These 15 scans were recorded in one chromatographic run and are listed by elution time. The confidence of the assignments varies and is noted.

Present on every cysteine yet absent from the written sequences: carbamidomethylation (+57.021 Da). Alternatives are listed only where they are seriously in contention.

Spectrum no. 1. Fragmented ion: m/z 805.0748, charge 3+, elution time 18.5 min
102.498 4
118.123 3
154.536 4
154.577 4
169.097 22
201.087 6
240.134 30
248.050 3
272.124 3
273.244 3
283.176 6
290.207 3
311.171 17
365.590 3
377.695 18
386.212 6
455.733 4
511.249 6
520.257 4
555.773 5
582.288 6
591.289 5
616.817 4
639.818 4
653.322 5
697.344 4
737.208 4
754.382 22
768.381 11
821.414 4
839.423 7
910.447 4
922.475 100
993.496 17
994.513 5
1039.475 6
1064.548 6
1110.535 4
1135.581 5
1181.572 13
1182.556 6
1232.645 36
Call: AKEEAPAAAAEAAPAAAPAPAAEPNR - 99%
Calculated monoisotopic mass: 2412.2034 Da
Share of listed intensity explained: 86%
Bonds covered: 13 of 25
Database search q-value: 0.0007
Ion assignments:
169.097	int AP
201.087	int EA
240.134	int APA
272.124	int AAE
311.171	b3-H2O
377.695	y7++
386.212	y3
455.733	b10++
511.249	b5-H2O
520.257	b11++
555.773	b12++
582.288	b13-H2O++
591.289	b13++
616.817	y13++
639.818	b14++
697.344	b7
754.382	y7
768.381	b8
821.414	b9-H2O
839.423	b9
910.447	b10
922.475	y9
993.496	y10
1064.548	y11
1110.535	b12
1135.581	y12
1181.572	b13
1232.645	y13

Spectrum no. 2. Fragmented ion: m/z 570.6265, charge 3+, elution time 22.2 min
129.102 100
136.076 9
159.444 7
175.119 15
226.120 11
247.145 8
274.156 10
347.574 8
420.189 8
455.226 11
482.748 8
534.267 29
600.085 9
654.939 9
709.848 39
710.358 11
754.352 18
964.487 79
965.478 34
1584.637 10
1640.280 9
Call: KYPDNKPLGYPFDR - 90%
Calculated monoisotopic mass: 1708.8573 Da
Share of listed intensity explained: 42%
Bonds covered: 4 of 13
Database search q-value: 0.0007
Ion assignments:
136.076	imm Y
175.119	y1
274.156	b2-H2O
420.189	y3-NH3
455.226	int PDNK
482.748	y8++
534.267	y4
754.352	y6
964.487	y8

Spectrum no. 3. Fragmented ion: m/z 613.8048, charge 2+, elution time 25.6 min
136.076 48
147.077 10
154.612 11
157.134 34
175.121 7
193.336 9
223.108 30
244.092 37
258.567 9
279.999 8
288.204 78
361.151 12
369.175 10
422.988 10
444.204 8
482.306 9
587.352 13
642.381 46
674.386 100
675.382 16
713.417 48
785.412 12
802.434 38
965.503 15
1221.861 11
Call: SSSYQSIADLR - 99%
Calculated monoisotopic mass: 1225.5939 Da
Share of listed intensity explained: 57%
Bonds covered: 6 of 10
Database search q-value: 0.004
Ion assignments:
136.076	imm Y
147.077	a2
175.121	y1
244.092	b3-H2O
288.204	y2
587.352	y5
674.386	y6
785.412	y7-NH3
802.434	y7
965.503	y8

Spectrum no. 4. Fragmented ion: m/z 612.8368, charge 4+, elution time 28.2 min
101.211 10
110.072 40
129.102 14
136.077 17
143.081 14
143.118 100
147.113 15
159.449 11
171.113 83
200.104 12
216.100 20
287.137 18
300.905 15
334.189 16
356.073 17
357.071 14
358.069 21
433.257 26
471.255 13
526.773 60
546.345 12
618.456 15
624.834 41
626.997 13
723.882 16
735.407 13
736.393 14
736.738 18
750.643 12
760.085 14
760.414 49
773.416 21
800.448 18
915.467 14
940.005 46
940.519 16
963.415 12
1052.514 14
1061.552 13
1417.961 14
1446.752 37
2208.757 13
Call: VAATNLPVHVPTPVHDTPDVVAAK - 90%
Calculated monoisotopic mass: 2447.3173 Da
Share of listed intensity explained: 66%
Bonds covered: 10 of 23
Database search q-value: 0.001
Source protein: Uncharacterized protein (ANN_02446, A0ABQ8TZJ5)
Protein positions: 133-156
Ion assignments:
110.072	imm H
129.102	y1-H2O
143.081	int AA
143.118	a2
147.113	y1
171.113	b2
216.100	int TN
287.137	int ATN
334.189	int PVH
433.257	int PVHV
526.773	y10++
624.834	y12++
626.997	y18+++
723.882	y14++
736.393	y21+++
760.085	y22+++
773.416	y15++
800.448	y8
915.467	y9
940.005	y18++
1446.752	y14

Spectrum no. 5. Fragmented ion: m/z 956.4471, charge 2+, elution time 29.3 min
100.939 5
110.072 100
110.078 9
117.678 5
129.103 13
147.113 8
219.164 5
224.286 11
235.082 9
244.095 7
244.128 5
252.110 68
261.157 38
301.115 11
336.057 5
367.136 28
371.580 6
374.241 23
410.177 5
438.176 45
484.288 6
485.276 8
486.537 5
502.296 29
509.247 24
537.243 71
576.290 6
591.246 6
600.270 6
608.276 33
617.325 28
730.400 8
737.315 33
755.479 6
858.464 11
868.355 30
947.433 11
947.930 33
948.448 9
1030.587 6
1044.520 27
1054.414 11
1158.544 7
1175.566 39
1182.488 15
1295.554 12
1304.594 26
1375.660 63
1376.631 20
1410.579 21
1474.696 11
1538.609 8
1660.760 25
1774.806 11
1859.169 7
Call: HNDAVAEMGEQIDQLNK - 99%
Calculated monoisotopic mass: 1910.8792 Da
Share of listed intensity explained: 89%
Bonds covered: 15 of 16
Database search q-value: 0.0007
Source protein: Myosin heavy chain, muscle (ANN_16030, A0ABQ8SHU0)
Protein positions: 1769-1785
Ion assignments:
110.072	imm H
129.103	y1-H2O
147.113	y1
235.082	b2-NH3
244.128	y2-NH3
252.110	b2
261.157	y2
301.115	int NDA
367.136	b3
374.241	y3
410.177	a4
438.176	b4
484.288	y4-H2O
485.276	y4-NH3
502.296	y4
509.247	a5
537.243	b5
591.246	b6-NH3
608.276	b6
617.325	y5
730.400	y6
737.315	b7
858.464	y7
868.355	b8
947.433	precursor-H2O++
947.930	precursor-NH3++
1044.520	y9
1054.414	b10
1158.544	y10-NH3
1175.566	y10
1182.488	b11
1295.554	b12
1304.594	y11
1375.660	y12
1410.579	b13
1474.696	y13
1660.760	y15
1774.806	y16

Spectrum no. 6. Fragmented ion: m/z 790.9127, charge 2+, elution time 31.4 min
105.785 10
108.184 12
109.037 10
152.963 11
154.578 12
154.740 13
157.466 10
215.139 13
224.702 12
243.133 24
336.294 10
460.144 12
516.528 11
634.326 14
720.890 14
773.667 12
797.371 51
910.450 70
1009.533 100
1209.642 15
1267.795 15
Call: LEETVVLYETTQR - 99%
Calculated monoisotopic mass: 1579.8094 Da
Share of listed intensity explained: 63%
Bonds covered: 6 of 12
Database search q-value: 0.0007
Source protein: Paramyosin (A0A2P0XJ16)
Protein positions: 387-399
Ion assignments:
215.139	a2
243.133	b2
634.326	y5
797.371	y6
910.450	y7
1009.533	y8
1209.642	y10

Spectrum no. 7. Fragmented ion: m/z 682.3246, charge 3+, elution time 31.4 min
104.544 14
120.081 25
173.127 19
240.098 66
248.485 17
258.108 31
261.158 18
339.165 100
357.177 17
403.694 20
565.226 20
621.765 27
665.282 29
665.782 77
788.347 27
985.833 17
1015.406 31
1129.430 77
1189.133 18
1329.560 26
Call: EQVLFVSINSDEEDHQR - 90%
Calculated monoisotopic mass: 2043.9498 Da
Share of listed intensity explained: 73%
Bonds covered: 7 of 16
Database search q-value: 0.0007
Source protein: Protein disulfide-isomerase (ANN_23936, A0ABQ8S287)
Protein positions: 341-357
Ion assignments:
120.081	imm F
240.098	b2-H2O
258.108	b2
261.158	int LF
339.165	b3-H2O
357.177	b3
565.226	y9++
621.765	y10++
665.282	y11++
788.347	y13++
1015.406	y8
1129.430	y9
1329.560	y11

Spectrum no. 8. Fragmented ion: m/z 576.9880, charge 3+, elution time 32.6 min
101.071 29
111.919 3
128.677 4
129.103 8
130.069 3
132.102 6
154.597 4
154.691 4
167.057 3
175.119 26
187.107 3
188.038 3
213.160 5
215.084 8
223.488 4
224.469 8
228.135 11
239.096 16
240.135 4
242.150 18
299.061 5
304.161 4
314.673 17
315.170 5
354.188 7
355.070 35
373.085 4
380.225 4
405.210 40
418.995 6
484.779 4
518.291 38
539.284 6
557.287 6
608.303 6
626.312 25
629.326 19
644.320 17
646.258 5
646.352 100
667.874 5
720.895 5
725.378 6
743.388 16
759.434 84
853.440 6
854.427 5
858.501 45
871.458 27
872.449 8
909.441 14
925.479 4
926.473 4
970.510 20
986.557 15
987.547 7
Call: EKADLSVQVIQLTER - 99%
Calculated monoisotopic mass: 1727.9418 Da
Share of listed intensity explained: 76%
Bonds covered: 10 of 14
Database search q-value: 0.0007
Source protein: Paramyosin (A0A2P0XJ16)
Protein positions: 62-76
Ion assignments:
101.071	imm Q
175.119	y1
187.107	int SV
213.160	int VI
228.135	int VQ
240.135	b2-H2O
242.150	int IQ
304.161	y2
314.673	y5-H2O++
315.170	y5-NH3++
380.225	y6++
405.210	y3
484.779	y8-H2O++
518.291	y4
539.284	b5-H2O
557.287	b5
626.312	b6-H2O
629.326	y5-NH3
644.320	b6
646.352	y5
725.378	b7-H2O
743.388	b7
759.434	y6
853.440	b8-H2O
854.427	b8-NH3
858.501	y7
871.458	b8
970.510	b9
986.557	y8

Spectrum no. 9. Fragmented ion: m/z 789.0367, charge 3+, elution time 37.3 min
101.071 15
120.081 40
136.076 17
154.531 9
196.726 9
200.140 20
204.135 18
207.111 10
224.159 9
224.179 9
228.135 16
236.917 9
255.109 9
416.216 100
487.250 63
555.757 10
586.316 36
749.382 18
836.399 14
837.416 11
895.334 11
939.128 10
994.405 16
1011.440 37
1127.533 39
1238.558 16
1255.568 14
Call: NLGPNDDGEVVQGSFSYVAPDGK - 90%
Calculated monoisotopic mass: 2364.0870 Da
Share of listed intensity explained: 83%
Bonds covered: 9 of 22
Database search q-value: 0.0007
Source protein: Uncharacterized protein (ANN_00970, A0ABQ8TUQ5)
Protein positions: 62-84
Ion assignments:
101.071	imm Q
120.081	imm F
136.076	imm Y
200.140	a2
204.135	y2
228.135	b2
416.216	y4
487.250	y5
555.757	y11-NH3++
586.316	y6
749.382	y7
836.399	y8
895.334	b9-NH3
994.405	b10-NH3
1011.440	b10
1127.533	y11
1238.558	b12

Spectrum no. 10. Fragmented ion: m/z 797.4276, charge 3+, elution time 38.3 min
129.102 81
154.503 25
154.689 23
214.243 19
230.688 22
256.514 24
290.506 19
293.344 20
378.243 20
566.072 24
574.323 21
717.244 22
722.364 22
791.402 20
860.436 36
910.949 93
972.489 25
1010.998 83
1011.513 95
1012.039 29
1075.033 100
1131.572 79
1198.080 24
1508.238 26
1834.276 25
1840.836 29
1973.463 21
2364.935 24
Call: KLQSITAELEEIRGNYEGALR - 60%
Ion assignments:
860.436	y15++
910.949	y16++
1075.033	y19++
1131.572	y20++

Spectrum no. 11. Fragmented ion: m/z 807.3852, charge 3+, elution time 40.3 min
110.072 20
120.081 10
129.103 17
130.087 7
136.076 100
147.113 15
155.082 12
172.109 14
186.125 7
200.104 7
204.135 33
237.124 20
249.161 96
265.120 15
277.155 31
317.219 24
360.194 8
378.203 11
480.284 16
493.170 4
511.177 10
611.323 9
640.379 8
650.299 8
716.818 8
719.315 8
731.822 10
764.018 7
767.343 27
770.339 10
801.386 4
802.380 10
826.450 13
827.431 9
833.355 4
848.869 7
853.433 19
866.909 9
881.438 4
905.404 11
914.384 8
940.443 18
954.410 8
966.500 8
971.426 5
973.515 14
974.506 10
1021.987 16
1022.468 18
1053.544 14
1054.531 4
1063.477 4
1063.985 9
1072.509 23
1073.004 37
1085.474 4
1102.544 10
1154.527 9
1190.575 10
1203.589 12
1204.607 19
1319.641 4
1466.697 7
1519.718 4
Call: LYTYFEHFEHSLGNAMYLGK - 50% or LYTYFEHFEHSLGNAMYIGK - 50%
Leucine and isoleucine cannot be told apart here.
Ion assignments (top candidate):
110.072	imm H
120.081	imm F
129.103	y1-H2O
130.087	y1-NH3
136.076	imm Y
147.113	y1
186.125	y2-H2O
204.135	y2
237.124	int YT-CO
249.161	a2
265.120	int YT
277.155	b2
317.219	y3
360.194	b3-H2O
378.203	b3
480.284	y4
611.323	y5
801.386	precursor-H2O+++
802.380	y14++
853.433	y8
866.909	y15++
905.404	b15++
940.443	y16++
966.500	y9
1021.987	y17++
1053.544	y10
1063.477	y18-H2O++
1063.985	y18-NH3++
1072.509	y18++
1073.004	y18++ isotope
1319.641	y12
1466.697	y13

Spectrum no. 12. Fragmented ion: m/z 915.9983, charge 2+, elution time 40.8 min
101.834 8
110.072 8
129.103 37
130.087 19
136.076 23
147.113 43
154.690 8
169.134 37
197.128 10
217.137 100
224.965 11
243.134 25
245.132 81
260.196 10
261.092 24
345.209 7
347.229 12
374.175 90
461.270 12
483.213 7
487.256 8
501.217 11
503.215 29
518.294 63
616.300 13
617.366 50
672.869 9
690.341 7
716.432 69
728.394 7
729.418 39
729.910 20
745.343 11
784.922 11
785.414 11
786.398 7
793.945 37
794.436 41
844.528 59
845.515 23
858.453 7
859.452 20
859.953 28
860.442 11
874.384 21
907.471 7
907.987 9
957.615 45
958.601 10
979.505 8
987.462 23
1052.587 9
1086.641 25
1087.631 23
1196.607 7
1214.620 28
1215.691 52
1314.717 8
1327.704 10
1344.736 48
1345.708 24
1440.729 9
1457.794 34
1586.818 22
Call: IMELEEELKVVGNSLK - 99%
Calculated monoisotopic mass: 1829.9809 Da
Share of listed intensity explained: 78%
Bonds covered: 15 of 15
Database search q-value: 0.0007
Ion assignments:
129.103	y1-H2O
130.087	y1-NH3
147.113	y1
217.137	a2
243.134	int EL
245.132	b2
260.196	y2
261.092	int ME
347.229	y3
374.175	b3
461.270	y4
487.256	b4
501.217	int ELEE
503.215	int MELE
518.294	y5
616.300	b5
617.366	y6
672.869	y12++
716.432	y7
729.418	y13++
745.343	b6
784.922	y14-H2O++
785.414	y14-NH3++
786.398	b14++
793.945	y14++
844.528	y8
859.452	y15++
859.953	y15++ isotope
874.384	b7
907.471	precursor-NH3++
957.615	y9
987.462	b8
1086.641	y10
1196.607	b10-H2O
1214.620	b10
1215.691	y11
1327.704	y12-NH3
1344.736	y12
1457.794	y13

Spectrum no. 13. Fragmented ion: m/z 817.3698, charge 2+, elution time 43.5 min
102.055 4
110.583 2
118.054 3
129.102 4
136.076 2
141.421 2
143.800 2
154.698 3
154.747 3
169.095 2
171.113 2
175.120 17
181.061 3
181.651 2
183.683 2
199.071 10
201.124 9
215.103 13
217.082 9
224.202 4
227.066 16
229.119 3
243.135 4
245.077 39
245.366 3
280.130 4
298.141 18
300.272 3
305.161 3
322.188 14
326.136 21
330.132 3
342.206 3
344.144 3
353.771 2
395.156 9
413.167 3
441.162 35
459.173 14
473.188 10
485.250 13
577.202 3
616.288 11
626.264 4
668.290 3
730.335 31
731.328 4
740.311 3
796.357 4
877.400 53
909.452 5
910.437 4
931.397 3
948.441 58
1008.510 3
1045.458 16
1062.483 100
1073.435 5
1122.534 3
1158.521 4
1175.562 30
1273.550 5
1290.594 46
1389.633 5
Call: EDVDLNAFNMYFR - 99%
Calculated monoisotopic mass: 1632.7242 Da
Share of listed intensity explained: 79%
Bonds covered: 11 of 12
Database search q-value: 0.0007
Ion assignments:
102.055	a1
136.076	imm Y
175.120	y1
201.124	int DL-CO
215.103	int DV
217.082	a2
227.066	b2-H2O
229.119	int DL
245.077	b2
305.161	y2-NH3
322.188	y2
326.136	b3-H2O
330.132	int DVD
344.144	b3
441.162	b4-H2O
459.173	b4
485.250	y3
616.288	y4
668.290	b6-H2O
730.335	y5
740.311	b7-NH3
877.400	y6
948.441	y7
1045.458	y8-NH3
1062.483	y8
1175.562	y9
1290.594	y10

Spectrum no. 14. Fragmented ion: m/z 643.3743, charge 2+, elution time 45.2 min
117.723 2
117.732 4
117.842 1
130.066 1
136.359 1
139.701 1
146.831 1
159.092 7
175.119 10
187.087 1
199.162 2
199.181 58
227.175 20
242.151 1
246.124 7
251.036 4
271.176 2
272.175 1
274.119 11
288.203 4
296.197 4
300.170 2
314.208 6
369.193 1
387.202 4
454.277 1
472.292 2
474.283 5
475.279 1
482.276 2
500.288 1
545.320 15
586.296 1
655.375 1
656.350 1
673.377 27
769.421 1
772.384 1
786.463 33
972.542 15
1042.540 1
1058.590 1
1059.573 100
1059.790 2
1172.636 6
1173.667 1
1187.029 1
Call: IISWLQAWIR - 99%
Calculated monoisotopic mass: 1284.7343 Da
Share of listed intensity explained: 90%
Bonds covered: 8 of 9
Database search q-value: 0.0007
Source protein: Myosin heavy chain, muscle (ANN_16030, A0ABQ8SHU0)
Protein positions: 1334-1343
Ion assignments:
159.092	imm W
175.119	y1
199.181	a2
227.175	b2
242.151	int LQ
246.124	int SW-CO
271.176	y2-NH3
272.175	int WL-CO
274.119	int SW
288.203	y2
296.197	b3-H2O
300.170	int WL
314.208	b3
369.193	int ISW-H2O
387.202	int ISW
472.292	a4
474.283	y3
482.276	b4-H2O
500.288	b4
545.320	y4
656.350	y5-NH3
673.377	y5
786.463	y6
972.542	y7
1042.540	y8-NH3
1059.573	y8

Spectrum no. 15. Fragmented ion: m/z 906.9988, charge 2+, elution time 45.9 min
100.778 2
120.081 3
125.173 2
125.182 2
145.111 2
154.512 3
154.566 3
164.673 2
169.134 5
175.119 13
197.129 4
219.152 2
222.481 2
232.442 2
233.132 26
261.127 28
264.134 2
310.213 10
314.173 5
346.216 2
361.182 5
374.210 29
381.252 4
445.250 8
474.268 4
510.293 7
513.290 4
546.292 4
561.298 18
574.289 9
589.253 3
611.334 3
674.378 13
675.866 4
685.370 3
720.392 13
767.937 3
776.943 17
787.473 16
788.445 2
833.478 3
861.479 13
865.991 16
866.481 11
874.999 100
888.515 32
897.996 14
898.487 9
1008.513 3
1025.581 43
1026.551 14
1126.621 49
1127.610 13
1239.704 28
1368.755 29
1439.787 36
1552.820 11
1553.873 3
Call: M(+15.99)LLAELTHTLLSLGER - 99%
Calculated monoisotopic mass: 1811.9815 Da
Share of listed intensity explained: 84%
Bonds covered: 14 of 15
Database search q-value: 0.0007
Source protein: Myosin light chain alkali (G8XWV3)
Protein positions: 102-117
Ion assignments:
175.119	y1
197.129	b2-CH4SO
233.132	a2
261.127	b2
310.213	b3-CH4SO
314.173	int LAE
346.216	a3
361.182	y3
374.210	b3
381.252	b4-CH4SO
445.250	b4
474.268	y4
510.293	b5-CH4SO
513.290	y9++
546.292	a5
561.298	y5
574.289	b5
674.378	y6
675.866	y12-H2O++
720.392	y13++
767.937	y14-H2O++
776.943	y14++
787.473	y7
833.478	y15++
861.479	b8-CH4SO
874.999	precursor-CH4SO++
888.515	y8
897.996	precursor-H2O++
898.487	precursor-NH3++
1008.513	b9-H2O
1025.581	y9
1126.621	y10
1239.704	y11
1368.755	y12
1439.787	y13

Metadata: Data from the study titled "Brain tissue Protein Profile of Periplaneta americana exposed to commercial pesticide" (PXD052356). Source organism: Periplaneta americana. Proteome of brain tissue from American cockroaches killed by exposure to a commercial pesticide (Laxman Rekha) was profiled to identify proteins expressed under pesticide stress. A single pooled brain lysate from treated insects was analysed. Recorded for this sample: material: brain tissue; treatment: commercial pesticide (Laxman Rekha). The enzyme used for digestion was trypsin. MS instrument: Q Exactive | fragmentation: HCD.